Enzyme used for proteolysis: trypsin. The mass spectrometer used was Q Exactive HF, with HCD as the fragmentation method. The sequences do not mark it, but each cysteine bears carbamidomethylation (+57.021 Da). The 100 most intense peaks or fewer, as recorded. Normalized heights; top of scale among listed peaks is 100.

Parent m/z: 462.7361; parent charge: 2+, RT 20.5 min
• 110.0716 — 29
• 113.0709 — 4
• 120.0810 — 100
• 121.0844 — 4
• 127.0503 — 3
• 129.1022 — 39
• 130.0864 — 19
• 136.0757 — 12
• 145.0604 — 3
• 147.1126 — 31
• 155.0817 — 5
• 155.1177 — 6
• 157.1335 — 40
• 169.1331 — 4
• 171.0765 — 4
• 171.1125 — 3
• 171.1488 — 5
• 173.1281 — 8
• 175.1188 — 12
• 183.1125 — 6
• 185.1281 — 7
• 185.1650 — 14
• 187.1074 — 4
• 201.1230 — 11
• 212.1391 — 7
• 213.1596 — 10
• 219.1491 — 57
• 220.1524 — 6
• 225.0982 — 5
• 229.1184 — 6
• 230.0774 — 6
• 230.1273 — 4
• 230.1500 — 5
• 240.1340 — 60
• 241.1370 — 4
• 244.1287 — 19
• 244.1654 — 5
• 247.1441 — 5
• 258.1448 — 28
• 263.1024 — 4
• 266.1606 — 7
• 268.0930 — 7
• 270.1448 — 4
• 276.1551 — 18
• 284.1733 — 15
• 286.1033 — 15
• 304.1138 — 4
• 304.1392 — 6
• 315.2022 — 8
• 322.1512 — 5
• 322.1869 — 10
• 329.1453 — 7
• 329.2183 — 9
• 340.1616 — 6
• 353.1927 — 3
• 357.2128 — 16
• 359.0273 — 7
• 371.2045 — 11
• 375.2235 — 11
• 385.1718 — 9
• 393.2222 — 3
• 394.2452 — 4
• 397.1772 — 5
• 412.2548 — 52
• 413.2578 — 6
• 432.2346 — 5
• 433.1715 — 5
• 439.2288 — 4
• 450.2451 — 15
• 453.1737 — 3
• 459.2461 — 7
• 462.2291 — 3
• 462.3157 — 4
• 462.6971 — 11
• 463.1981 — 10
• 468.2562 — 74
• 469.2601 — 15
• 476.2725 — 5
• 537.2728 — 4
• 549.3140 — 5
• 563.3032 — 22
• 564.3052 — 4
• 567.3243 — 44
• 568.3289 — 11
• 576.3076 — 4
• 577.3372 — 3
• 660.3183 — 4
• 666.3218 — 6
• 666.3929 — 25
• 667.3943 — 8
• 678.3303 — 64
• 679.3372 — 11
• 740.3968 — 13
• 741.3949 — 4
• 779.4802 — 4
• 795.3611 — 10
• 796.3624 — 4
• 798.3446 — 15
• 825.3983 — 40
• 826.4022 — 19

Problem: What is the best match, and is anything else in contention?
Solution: VFDSTVEK
Probability: 99%
Next best: none in contention

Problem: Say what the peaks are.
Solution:
- 147.1126: y_1
- 276.1551: y_2
- 375.2235: y_3
- 476.2725: y_4
- 563.3032: y_5
- 678.3303: y_6
- 825.3983: y_7
- 247.1441: b_2
- 129.1022: y_1-H2O
- 130.0864: y_1-NH3
- 258.1448: y_2-H2O
- 357.2128: y_3-H2O
- 459.2461: y_4-NH3
- 230.1273: y_4-NH3^2
- 660.3183: y_6-H2O
- 219.1491: a_2
- 286.1033: int. DST-H2O
- 304.1138: int. DST
- 120.0810: F immonium
- 121.0844: F immonium 13C
- 220.1524: a_2 13C
- 564.3052: y_5 13C
- 679.3372: y_6 13C
- 826.4022: y_7 13C